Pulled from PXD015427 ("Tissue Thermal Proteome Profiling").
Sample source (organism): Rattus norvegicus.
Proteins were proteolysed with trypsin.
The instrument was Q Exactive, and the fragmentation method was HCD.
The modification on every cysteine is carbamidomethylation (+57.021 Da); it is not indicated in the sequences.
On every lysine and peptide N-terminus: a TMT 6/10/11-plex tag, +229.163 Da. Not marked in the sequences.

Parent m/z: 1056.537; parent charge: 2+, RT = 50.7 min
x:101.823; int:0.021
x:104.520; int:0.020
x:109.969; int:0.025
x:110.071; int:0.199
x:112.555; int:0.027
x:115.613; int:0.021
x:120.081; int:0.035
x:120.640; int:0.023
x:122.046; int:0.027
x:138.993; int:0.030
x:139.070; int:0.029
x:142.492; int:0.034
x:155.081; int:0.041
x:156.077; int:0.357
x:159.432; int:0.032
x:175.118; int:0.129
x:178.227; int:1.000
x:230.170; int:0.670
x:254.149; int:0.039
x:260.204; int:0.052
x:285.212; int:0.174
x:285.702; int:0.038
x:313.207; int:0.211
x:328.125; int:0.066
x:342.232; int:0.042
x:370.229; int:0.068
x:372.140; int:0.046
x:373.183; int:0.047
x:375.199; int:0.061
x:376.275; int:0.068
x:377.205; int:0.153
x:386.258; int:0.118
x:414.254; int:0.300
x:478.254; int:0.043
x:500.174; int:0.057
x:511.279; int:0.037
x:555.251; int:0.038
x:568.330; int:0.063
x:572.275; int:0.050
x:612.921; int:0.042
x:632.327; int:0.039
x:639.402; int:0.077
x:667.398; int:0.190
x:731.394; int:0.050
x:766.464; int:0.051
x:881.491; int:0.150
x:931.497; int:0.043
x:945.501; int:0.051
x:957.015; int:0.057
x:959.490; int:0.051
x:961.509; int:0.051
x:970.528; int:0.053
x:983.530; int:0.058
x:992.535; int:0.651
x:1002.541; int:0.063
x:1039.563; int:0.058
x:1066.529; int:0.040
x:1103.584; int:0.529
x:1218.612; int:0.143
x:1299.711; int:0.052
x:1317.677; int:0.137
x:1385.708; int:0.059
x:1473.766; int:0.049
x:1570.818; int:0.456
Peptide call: M[Oxidation]TPGVVDTGLFINM[Oxidation]AER
Confidence: high
Next best: n/a
Modified residues: oxidation on M1 and oxidation on M14 | Formula: C88[13C]4H151N22[15N]O29S2 | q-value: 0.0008 | Protein's organism: Rattus norvegicus | Measured neutral mass: 2111.059 Da | Residues the ladder does not order: P3-G4, V6-D7, G9-M14, A15-E16
Matched peaks:
120.081 → imm F
175.118 → y1
230.170 → cleaved tag
375.199 → y3
377.205 → b1
414.254 → b2-CH4SO
478.254 → b2
568.330 → b4-CH4SO
572.275 → y5-CH4SO
632.327 → b4
667.398 → b5-CH4SO
731.394 → b5
766.464 → b6-CH4SO
881.491 → b7-CH4SO
945.501 → b7
1002.541 → y9-CH4SO
1039.563 → b9-CH4SO
1066.529 → y9
1103.584 → y10-CH4SO
1218.612 → y11-CH4SO
1299.711 → b11-CH4SO
1317.677 → y12-CH4SO
1473.766 → y14-CH4SO
1570.818 → y15-CH4SO